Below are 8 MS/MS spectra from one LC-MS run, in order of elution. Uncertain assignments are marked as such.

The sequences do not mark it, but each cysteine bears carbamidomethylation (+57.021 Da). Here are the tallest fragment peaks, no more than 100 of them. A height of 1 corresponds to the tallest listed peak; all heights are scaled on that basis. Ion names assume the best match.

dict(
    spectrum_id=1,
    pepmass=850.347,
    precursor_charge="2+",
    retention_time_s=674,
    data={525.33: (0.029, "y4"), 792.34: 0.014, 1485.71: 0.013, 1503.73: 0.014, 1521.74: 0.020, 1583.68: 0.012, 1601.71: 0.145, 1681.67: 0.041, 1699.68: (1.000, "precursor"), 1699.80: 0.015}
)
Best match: LS[Phospho]GEHSESST[Phospho]PRPR
Confidence in the match: 10%
Other contenders: LSGEHS[Phospho]ESST[Phospho]PRPR 10%; LSGEHSES[Phospho]ST[Phospho]PRPR 10%; LSGEHSESS[Phospho]T[Phospho]PRPR 5%

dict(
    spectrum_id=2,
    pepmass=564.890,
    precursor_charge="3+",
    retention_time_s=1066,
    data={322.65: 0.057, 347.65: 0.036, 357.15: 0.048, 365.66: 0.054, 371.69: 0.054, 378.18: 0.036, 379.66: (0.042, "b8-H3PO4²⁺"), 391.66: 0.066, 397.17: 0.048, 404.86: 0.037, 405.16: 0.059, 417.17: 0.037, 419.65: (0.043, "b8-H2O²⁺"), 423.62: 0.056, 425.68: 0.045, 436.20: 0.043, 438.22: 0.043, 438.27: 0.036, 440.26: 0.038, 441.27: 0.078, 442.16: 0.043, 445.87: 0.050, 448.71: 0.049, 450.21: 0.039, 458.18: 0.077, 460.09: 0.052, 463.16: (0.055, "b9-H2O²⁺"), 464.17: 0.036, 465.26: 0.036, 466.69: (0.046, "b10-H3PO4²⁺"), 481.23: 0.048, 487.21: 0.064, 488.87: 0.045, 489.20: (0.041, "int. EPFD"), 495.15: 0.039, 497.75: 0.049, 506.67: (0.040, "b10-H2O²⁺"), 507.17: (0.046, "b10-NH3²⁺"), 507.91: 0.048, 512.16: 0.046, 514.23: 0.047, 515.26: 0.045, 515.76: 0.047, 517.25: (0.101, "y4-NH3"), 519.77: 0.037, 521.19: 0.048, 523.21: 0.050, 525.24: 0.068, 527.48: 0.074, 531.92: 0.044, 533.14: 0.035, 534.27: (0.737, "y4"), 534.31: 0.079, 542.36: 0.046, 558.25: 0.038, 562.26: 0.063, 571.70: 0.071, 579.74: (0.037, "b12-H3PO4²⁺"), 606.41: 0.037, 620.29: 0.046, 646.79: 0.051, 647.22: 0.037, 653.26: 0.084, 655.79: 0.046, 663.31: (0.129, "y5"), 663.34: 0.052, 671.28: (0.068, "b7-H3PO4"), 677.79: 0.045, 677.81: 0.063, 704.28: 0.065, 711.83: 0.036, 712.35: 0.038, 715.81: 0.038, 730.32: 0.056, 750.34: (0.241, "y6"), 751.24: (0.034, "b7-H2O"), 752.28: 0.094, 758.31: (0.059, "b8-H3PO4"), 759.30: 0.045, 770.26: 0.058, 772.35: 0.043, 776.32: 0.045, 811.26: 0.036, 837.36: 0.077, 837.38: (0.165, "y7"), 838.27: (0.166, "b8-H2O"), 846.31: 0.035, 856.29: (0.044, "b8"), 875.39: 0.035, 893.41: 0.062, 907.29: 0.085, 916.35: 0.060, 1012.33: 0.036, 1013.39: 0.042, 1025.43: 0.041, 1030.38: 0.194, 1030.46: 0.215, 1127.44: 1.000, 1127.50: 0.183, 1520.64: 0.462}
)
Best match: ERSDS[Phospho]GGSSSEPFDR
Confidence in the match: 50%
Other contenders: ERS[Phospho]DSGGSSSEPFDR 45%
Source protein: Protein PRRC2A (PRRC2A, P48634)
Residues: 757-771

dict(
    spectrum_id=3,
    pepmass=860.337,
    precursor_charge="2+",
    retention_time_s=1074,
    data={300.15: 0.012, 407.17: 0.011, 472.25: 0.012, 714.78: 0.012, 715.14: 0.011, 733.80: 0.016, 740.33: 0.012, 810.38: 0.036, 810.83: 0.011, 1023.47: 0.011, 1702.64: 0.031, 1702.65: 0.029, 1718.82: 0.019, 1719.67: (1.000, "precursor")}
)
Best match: NVYSSSRYDDY[Phospho]DR
Confidence in the match: 10%
Other contenders: NVYSSSRY[Phospho]DDYDR 10%; NVY[Phospho]SSSRYDDYDR 10%; NVYS[Phospho]SSRYDDYDR 10%

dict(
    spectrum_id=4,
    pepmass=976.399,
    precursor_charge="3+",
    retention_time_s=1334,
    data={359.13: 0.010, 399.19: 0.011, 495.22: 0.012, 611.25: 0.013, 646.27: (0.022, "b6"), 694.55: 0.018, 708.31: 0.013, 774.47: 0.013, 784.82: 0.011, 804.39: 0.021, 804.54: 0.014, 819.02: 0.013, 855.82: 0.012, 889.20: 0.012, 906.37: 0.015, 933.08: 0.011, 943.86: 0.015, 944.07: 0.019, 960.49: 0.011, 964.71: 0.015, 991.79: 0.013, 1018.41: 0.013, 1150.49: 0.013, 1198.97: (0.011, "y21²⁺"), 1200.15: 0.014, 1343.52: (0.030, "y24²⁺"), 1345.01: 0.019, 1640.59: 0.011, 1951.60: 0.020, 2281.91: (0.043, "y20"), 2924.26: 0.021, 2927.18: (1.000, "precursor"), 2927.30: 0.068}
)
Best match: LQDSSDPDTGSEEEGSSRLS[Phospho]PPHS[Phospho]PR
Confidence in the match: 25%
Other contenders: LQDSSDPDTGSEEEGSS[Phospho]RLSPPHS[Phospho]PR 5%; LQDSSDPDTGSEEEGS[Phospho]SRLSPPHS[Phospho]PR 5%; LQDSSDPDTGS[Phospho]EEEGSSRLSPPHS[Phospho]PR 5%

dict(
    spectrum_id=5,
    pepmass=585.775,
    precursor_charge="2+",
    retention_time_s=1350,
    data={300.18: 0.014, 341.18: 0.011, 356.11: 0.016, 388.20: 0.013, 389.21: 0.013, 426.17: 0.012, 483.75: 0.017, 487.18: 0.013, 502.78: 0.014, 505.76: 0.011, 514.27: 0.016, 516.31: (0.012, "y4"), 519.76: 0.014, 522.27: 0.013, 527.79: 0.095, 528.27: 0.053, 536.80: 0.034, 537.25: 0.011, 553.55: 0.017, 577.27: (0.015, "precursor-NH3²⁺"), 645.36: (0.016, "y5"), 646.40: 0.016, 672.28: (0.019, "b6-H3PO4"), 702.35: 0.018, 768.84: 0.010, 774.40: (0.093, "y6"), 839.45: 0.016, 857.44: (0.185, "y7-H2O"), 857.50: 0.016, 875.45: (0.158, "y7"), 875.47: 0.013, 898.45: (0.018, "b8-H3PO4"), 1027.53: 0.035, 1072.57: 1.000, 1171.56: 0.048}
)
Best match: S[Phospho]KTEEDILR
Confidence in the match: 98%
Molecular formula: C45H80N13O21P
Monoisotopic mass: 1169.5329 Da
Explained intensity: 25%
Backbone bonds with an ion: 4 of 8
Source protein: AP-1 complex-associated regulatory protein (AP1AR, Q63HQ0)
Residues: 226-234

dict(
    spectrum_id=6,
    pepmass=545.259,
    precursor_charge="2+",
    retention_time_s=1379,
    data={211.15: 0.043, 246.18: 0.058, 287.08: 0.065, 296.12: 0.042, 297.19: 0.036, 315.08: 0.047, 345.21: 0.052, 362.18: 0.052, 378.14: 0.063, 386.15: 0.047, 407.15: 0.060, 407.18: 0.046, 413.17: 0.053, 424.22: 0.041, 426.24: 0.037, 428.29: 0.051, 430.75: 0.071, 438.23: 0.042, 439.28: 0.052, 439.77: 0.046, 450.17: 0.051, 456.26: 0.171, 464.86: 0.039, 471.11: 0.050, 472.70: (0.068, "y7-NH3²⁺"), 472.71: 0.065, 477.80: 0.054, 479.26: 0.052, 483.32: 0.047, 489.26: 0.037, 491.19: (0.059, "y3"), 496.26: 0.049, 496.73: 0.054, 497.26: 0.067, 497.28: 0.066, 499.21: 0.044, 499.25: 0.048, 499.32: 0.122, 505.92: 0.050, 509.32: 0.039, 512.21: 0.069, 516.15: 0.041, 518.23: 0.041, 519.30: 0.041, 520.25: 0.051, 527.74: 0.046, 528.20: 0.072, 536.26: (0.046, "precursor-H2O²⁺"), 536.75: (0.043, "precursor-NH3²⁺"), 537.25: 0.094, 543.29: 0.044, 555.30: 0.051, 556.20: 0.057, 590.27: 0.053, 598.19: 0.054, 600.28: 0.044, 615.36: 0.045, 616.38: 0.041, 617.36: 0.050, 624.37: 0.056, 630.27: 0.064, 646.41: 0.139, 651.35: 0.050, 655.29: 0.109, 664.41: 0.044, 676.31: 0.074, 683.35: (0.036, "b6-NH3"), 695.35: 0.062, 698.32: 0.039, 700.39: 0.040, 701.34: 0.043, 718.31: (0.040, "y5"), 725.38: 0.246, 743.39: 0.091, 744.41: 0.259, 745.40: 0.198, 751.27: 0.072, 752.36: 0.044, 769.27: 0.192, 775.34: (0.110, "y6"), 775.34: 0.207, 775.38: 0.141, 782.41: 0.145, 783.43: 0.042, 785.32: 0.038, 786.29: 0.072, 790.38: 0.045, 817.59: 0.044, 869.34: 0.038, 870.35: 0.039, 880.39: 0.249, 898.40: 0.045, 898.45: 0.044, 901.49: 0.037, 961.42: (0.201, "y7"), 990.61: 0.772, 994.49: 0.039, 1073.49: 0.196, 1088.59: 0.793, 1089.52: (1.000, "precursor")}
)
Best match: KWGINTY[Phospho]K
Confidence in the match: 90%
Molecular formula: C48H73N12O15P
Monoisotopic mass: 1088.5056 Da
Explained intensity: 17%
Backbone bonds with an ion: 4 of 7
Source protein: Arfaptin-2 (ARFIP2, P53365)
Residues: 98-105

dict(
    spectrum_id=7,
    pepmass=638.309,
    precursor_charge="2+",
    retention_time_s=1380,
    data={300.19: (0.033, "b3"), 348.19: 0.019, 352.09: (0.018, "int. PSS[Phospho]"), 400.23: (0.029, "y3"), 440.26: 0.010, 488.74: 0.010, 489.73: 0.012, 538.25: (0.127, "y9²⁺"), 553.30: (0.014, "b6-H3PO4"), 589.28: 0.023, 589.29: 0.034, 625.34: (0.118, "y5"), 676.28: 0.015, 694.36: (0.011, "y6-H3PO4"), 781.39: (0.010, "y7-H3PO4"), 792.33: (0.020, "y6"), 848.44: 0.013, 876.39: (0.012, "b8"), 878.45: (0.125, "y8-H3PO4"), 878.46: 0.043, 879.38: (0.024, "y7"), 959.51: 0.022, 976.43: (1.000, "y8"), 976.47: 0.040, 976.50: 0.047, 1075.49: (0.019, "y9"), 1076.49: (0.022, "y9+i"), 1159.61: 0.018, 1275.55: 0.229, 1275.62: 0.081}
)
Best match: SIVPSS[Phospho]PQPQR
Confidence in the match: 98%
Molecular formula: C51H87N16O20P
Monoisotopic mass: 1274.6020 Da
Explained intensity: 72%
Backbone bonds with an ion: 6 of 10
Source protein: Stromal interaction molecule 2 (STIM2, Q9P246)
Residues: 518-528

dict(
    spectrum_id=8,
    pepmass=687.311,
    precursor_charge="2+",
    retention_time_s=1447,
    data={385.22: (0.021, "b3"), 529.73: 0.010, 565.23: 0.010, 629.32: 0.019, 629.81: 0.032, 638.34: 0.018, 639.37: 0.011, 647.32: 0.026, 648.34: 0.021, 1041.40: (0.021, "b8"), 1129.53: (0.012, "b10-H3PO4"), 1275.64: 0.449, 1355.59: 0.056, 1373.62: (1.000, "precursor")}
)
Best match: RLDS[Phospho]SCLESVK
Confidence in the match: 50%
Other contenders: RLDSS[Phospho]CLESVK 40%
Source protein: Denticleless protein homolog (DTL, Q9NZJ0)
Residues: 554-564

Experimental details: Species of origin: Homo sapiens. Sample details: strain: HEK293T; material: cell lysate; extract: TiO2 phosphopeptide enrichment. Digestion enzyme: trypsin.